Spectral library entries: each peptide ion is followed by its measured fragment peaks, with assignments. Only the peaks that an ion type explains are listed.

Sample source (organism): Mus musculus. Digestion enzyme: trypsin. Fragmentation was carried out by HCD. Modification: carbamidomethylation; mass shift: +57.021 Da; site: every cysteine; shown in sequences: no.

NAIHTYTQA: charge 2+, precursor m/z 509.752
74.06 28 immonium T
84.04 80 immonium Q-NH3
86.10 46 immonium L/I
87.06 27 a1
90.06 28 y1
101.07 81 immonium Q
110.07 56 immonium H
136.08 40 immonium Y
158.09 86 a2
168.08 5 b2-H2O
186.09 56 b2
200.10 51 y2-H2O
201.09 100 y2-NH3
218.11 20 y2
271.17 5 a3
299.17 16 b3
302.13 19 y3-NH3
319.16 7 y3
352.20 8 IHT internal
392.19 16 b7-H2O++
402.18 6 HTY internal
419.20 10 b4-NH3
436.23 32 b4
500.76 7 precursor-H2O++
503.22 14 HTYT internal
519.26 21 b5-H2O
520.25 11 b5-NH3
537.28 33 b5
682.33 16 b6-H2O
700.33 17 b6
783.38 23 b7-H2O
801.38 13 b7
Estimated confidence: 0.99